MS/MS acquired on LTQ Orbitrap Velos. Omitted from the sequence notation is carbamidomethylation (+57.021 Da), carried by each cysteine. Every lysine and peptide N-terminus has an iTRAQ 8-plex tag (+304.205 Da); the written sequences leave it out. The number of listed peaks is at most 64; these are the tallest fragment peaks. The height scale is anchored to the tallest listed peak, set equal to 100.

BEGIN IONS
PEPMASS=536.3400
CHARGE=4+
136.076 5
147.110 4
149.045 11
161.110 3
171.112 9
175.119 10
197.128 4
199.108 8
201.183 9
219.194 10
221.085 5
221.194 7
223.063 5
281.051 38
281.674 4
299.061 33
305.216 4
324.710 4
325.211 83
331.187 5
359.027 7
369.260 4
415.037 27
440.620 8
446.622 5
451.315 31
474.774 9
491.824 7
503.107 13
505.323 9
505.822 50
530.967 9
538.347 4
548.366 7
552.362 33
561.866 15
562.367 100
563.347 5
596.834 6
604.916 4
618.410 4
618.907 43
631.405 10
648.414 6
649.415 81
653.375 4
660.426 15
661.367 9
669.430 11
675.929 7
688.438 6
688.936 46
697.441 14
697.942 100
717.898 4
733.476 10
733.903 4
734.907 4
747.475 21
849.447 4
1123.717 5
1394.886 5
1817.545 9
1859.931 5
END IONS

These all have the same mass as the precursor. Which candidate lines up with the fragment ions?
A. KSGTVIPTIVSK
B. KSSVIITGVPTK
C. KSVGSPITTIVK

KSSVIITGVPTK, labeled B.

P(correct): 99%
Ion assignments: 451.315: y1 | 552.362: y2 | 649.415: y3 | 325.211: y3(2+) | 369.260: b1(2+) | 505.822: b4(2+) | 1123.717: b5 | 562.367: b5(2+) | 618.907: b6(2+) | 669.430: b7(2+) | 1394.886: b8 | 697.942: b8(2+) | 747.475: b9(2+) | 631.405: y3-18 | 660.426: b7-18(2+) | 688.936: b8-18(2+) | 171.112: int(PT-28) | 197.128: int(VP) | 199.108: int(PT) | 305.216: cleaved tag